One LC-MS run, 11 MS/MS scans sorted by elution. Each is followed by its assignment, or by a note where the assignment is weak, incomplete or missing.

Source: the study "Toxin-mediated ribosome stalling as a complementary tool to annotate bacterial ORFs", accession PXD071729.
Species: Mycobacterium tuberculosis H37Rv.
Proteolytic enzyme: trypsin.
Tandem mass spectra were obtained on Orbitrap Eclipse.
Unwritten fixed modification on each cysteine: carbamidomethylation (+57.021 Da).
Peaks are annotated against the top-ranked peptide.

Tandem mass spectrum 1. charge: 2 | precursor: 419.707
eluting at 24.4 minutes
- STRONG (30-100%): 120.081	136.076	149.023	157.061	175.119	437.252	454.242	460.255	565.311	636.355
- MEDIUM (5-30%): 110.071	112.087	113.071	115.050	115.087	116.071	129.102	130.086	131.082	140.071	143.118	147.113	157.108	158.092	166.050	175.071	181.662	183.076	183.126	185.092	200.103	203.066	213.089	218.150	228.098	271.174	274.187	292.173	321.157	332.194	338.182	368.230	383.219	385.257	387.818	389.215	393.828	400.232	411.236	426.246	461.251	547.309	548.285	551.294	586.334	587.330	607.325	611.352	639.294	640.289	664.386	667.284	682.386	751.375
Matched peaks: 175.12 -> y1 +R, 338.18 -> y2 +Y, 437.25 -> y3 +V, 565.31 -> y4 +Q, 751.38 -> y6 +DA, 203.07 -> b2 +SD, 157.11 -> y1-H2O, 158.09 -> y1-NH3, 321.16 -> y2-NH3, 548.29 -> y4-NH3, 175.07 -> a2, 112.09 -> immonium R-NH3, 136.08 -> immonium Y
Putative peptide: SDAQVYR (0.99)
Probable second peptide in the scan: ETFAGNAK, 2+, precursor 419.21. Ions: 147.11 -> y1, 218.15 -> y2, 332.19 -> y3, 389.22 -> y4, 460.26 -> y5, 607.33 -> y6

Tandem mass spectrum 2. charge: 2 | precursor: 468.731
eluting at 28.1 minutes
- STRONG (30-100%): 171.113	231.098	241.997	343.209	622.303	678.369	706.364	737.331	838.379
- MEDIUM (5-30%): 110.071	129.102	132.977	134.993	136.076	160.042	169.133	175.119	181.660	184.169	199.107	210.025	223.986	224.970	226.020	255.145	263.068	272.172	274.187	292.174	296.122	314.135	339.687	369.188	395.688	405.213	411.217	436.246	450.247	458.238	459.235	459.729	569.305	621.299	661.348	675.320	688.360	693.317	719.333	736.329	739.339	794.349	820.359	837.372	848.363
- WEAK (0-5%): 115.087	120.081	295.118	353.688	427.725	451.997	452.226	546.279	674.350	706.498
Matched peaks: 231.10 -> y2 +PD, 369.19 -> b3 +RPD, 569.31 -> b5 +LS, 706.36 -> b6 +H, 353.69 -> b6²⁺, 688.36 -> b6-H2O, 678.37 -> a6, 459.73 -> parent-H2O²⁺, 110.07 -> immonium H
Putative peptide: RPDLSHPD (0.85)
Probable second peptide in the scan: PTDYDAPR, 2+, precursor 467.72. Ions: 175.12 -> y1, 199.11 -> b2, 272.17 -> y2, 314.14 -> b3, 343.21 -> y3, 458.24 -> y4, 621.30 -> y5, 736.33 -> y6, 837.37 -> y7

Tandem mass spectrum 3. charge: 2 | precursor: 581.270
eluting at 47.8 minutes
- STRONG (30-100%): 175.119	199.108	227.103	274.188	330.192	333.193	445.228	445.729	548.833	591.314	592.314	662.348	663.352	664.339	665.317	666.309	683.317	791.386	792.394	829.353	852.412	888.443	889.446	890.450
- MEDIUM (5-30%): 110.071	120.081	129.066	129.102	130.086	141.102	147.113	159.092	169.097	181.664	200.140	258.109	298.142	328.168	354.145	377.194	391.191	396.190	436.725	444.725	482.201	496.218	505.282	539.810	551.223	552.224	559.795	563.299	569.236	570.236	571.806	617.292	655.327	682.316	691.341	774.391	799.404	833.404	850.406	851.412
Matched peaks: 147.11 -> y1 +K, 333.19 -> y2 +W, 691.34 -> y6, 829.35 -> b8, 129.10 -> y1-H2O, 130.09 -> y1-NH3, 110.07 -> immonium H, 120.08 -> immonium F, 159.09 -> immonium W
Putative peptide: FADHSGVDWK (0.90)
Probable second peptide in the scan: SEHQSLPAPEASTEVR, 3+, precursor 579.95. Ions: 175.12 -> y1, 274.19 -> y2, 482.20 -> b4, 591.31 -> y5, 662.35 -> y6, 682.32 -> b6, 791.39 -> y7, 850.41 -> b8, 888.44 -> y8

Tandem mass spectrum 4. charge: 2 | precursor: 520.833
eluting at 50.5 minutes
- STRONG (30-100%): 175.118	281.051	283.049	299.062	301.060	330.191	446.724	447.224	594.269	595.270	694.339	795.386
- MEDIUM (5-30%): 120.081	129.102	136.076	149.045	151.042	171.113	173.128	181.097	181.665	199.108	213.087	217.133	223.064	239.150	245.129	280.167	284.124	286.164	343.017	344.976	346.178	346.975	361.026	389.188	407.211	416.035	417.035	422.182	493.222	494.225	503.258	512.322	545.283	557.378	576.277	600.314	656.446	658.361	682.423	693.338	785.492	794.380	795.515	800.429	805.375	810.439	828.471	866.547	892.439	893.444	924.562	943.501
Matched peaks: 175.12 -> y1 +R, 557.38 -> y5, 656.45 -> y6 +V, 785.49 -> y7 +E, 682.42 -> b6, 795.52 -> b7 +L, 866.55 -> b8 +A, 924.56 -> y8-NH3, 239.15 -> b2-NH3, 512.32 -> parent-NH3²⁺
Putative peptide: VREVVVLAR (0.90)
Probable second peptide in the scan: FPTVTASCR, 2+, precursor 519.76. Ions: 245.13 -> b2, 346.18 -> b3, 422.18 -> y3, 493.22 -> y4, 594.27 -> y5, 693.34 -> y6, 794.38 -> y7

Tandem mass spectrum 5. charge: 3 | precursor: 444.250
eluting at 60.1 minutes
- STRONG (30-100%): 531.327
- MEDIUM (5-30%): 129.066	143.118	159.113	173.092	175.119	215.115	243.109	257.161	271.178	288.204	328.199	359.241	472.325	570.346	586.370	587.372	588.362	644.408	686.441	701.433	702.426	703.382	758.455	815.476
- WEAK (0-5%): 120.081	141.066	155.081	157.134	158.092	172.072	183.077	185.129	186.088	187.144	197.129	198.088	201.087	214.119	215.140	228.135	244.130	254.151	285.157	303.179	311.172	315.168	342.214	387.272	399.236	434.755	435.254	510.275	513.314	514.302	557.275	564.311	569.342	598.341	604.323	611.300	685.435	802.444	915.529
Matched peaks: 175.12 -> y1 +R, 288.20 -> y2 +L, 531.33 -> y4 +DK, 703.38 -> y6 +DG, 802.44 -> y7 +V, 915.53 -> y8 +L, 315.17 -> b3 +SVQ, 158.09 -> y1-NH3, 271.18 -> y2-NH3, 513.31 -> y4-H2O, 514.30 -> y4-NH3, 257.16 -> y4-H2O²⁺, 564.31 -> y10-NH3²⁺, 159.11 -> a2
Putative peptide: SVQTLVDGDKLR (0.98)
Probable second peptide in the scan: EAVNLALR, 2+, precursor 443.26. Ions: 201.09 -> b2, 359.24 -> y3, 472.33 -> y4, 586.37 -> y5, 685.44 -> y6

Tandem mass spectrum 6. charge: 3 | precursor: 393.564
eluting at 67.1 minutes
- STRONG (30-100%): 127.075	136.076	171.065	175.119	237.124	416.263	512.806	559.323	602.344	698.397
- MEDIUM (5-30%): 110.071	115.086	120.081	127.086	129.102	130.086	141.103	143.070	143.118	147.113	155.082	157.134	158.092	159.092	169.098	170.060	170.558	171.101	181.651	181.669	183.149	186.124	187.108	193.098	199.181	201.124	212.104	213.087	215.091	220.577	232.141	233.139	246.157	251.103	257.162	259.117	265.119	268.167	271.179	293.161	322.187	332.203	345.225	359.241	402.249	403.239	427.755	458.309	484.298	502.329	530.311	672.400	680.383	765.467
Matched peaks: 175.12 -> y1 +R, 232.14 -> y2 +G, 345.23 -> y3 +I, 402.25 -> y4 +G, 530.31 -> y6 +GA, 698.40 -> y8 +PA, 427.76 -> y9²⁺ +R, 484.30 -> y10²⁺ +L, 512.81 -> y11²⁺ +G, 155.08 -> b2 +GP, 212.10 -> b3 +G, 158.09 -> y1-NH3, 127.09 -> a2, 268.17 -> int PGL
Putative peptide: GPGLRPAGAGIGR (0.99)

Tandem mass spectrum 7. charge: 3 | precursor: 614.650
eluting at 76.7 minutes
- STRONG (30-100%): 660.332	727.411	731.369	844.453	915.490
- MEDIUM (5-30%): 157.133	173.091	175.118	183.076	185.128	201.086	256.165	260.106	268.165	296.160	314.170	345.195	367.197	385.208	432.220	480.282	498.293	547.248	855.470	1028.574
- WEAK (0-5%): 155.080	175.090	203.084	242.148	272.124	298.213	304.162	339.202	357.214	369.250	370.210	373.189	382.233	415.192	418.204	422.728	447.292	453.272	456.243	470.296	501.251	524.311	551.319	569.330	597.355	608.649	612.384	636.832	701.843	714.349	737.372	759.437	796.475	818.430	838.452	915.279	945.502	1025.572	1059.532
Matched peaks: 175.12 -> y1 +R, 759.44 -> y6, 945.50 -> y8 +GE, 636.83 -> y12²⁺, 370.21 -> b3 +QQL, 608.65 -> parent-H2O³⁺
Putative peptide: QQLAEAAANGEDIDKLR (0.65); else ARAEAEAAQQRLDAGER (0.20)
Another sequence also explains some of the peaks.
Probable second peptide in the scan: EALALALDQER, 2+, precursor 614.83. Ions: 201.09 -> b2, 304.16 -> y2, 314.17 -> b3, 385.21 -> b4, 432.22 -> y3, 498.29 -> b5, 547.25 -> y4, 569.33 -> b6, 660.33 -> y5, 731.37 -> y6, 844.45 -> y7, 915.49 -> y8, 1028.57 -> y9

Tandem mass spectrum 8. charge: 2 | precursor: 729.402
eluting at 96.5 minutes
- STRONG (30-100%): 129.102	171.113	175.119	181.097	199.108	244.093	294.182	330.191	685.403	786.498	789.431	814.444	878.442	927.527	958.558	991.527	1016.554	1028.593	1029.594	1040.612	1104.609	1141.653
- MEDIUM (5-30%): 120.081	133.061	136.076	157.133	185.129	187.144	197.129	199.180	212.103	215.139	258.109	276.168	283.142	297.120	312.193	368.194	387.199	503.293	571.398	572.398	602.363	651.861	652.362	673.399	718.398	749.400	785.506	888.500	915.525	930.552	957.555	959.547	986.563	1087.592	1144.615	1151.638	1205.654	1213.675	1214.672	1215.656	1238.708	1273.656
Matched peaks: 175.12 -> y1 +R, 673.40 -> y7, 915.53 -> y9 +EL, 986.56 -> y10 +A, 171.11 -> b2 +LG
Putative peptide: LGETAAELSALGLGR (0.90)

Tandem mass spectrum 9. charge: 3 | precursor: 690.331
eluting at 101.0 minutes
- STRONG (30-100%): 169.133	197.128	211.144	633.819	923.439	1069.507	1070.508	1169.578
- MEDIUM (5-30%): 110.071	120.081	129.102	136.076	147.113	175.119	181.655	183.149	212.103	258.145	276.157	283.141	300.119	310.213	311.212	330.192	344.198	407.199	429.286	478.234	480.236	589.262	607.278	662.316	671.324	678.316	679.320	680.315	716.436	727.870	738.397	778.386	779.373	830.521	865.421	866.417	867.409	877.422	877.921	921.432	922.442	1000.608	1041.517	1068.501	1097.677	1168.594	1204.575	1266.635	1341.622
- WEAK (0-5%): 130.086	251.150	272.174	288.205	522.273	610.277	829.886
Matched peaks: 175.12 -> y1 +R, 288.21 -> y2 +I, 1041.52 -> y8, 1204.58 -> y9 +Y, 1341.62 -> y10 +H, 671.32 -> y10²⁺, 727.87 -> y11²⁺ +L, 877.42 -> y14²⁺ +PSD, 865.42 -> b8, 922.44 -> y7-H2O, 923.44 -> y7-NH3, 662.32 -> y10-H2O²⁺, 110.07 -> immonium H, 136.08 -> immonium Y, 866.42 -> b8 isotope, 877.92 -> y14²⁺ isotope
Putative peptide: SDIPSDLHYTAEHEWIR (0.90)
Probable second peptide in the scan: LPVFGSVAEAMEK, 2+, precursor 689.36. Ions: 147.11 -> y1, 211.14 -> b2, 276.16 -> y2, 310.21 -> b3, 407.20 -> y3, 478.23 -> y4, 607.28 -> y5, 678.32 -> y6

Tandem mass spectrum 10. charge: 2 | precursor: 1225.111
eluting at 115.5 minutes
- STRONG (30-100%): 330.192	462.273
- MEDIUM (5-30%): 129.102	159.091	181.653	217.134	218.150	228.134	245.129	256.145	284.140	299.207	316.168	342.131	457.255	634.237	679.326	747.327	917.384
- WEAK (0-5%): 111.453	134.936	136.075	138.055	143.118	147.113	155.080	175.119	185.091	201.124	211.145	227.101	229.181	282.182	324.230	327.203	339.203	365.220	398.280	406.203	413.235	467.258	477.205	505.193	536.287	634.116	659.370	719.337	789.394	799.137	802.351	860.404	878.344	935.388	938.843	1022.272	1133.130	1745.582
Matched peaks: 147.11 -> y1 +K, 218.15 -> y2 +A, 365.22 -> y3 +F, 462.27 -> y4 +P, 327.20 -> b4, 201.12 -> y2-NH3, 129.10 -> a2, 299.21 -> a4, 136.08 -> immonium Y, 159.09 -> immonium W
Putative peptide: VGLGVGTSPWPEDYELMGVPFAK (0.60)

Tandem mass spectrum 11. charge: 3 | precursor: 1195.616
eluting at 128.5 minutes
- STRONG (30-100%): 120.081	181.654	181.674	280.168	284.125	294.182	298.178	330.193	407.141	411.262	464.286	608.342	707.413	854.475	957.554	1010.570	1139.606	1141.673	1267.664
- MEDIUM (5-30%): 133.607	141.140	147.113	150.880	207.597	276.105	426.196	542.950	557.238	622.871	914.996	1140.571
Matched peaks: 147.11 -> y1 +K, 294.18 -> y2 +F, 464.29 -> y4 +GI, 608.34 -> y6 +GS, 707.41 -> y7 +V, 854.48 -> y8 +F, 1010.57 -> y10 +GV, 1139.61 -> y11 +E, 1267.66 -> y13 +GA, 411.26 -> b4, 957.55 -> b10, 1141.67 -> b12 +IA, 280.17 -> int PVT-H2O, 284.13 -> int PAD, 298.18 -> int PVT, 407.14 -> int MM[Oxidation]Q, 426.20 -> int PADAA, 557.24 -> int PADAAM, 120.08 -> immonium F
Putative peptide: LPVTLFTAGGIATPADAAMMM[Oxidation]QLGAEGVFVGSGIFK (0.35); else LPVTLFTAGGIATPADAAMM[Oxidation]MQLGAEGVFVGSGIFK (0.30); else LPVTLFTAGGIATPADAAM[Oxidation]MMQLGAEGVFVGSGIFK (0.25)
Too few site-determining ions to place the modification firmly.